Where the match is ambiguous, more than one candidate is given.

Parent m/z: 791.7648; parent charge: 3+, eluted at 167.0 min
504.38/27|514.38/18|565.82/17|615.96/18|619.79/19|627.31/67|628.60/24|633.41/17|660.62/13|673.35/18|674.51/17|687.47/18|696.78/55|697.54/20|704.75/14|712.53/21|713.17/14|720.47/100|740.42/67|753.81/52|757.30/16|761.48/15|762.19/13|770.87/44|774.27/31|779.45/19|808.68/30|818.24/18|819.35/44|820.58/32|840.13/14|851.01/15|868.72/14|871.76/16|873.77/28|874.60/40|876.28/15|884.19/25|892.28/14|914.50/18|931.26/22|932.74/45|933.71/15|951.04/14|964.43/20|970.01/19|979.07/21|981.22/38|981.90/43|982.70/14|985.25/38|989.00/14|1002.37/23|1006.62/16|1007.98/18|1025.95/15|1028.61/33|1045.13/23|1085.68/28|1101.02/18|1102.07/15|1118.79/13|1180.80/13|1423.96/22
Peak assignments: y4+ = 504.38, y5+ = 633.41, y6+ = 720.47, y7+ = 819.35, y8+ = 932.74, y12++ = 696.78, y13++ = 753.81, y19++ = 1101.02, b4+ = 514.38, b5+ = 627.31, b6+ = 740.42, b17++ = 985.25, y8-H2O+ = 914.50, b8-NH3+ = 964.43, b12-H2O++ or a6+ = 712.53, y8+ M+1 = 933.71
Sequence: [Carbamyl]-ELLDLLQLPYSIIVSEVEEK
Certainty: probable
Close rivals: nothing close
Molecular formula: C108H177N23O36; Cleavages seen: 12 of 19; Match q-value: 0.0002; Protein: dTTP/UTP pyrophosphatase (maf, Q02169); Measured neutral mass: 2372.273 Da; Stretches of unproven order: L2-D4, P9-I12, E18-K20

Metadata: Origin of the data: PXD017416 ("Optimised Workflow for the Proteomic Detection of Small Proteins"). The sample originates from Bacillus subtilis subsp. subtilis str. 168. Proteins were digested with trypsin. Fragmentation mode: CID. Fragment tolerance: 0.5 m/z.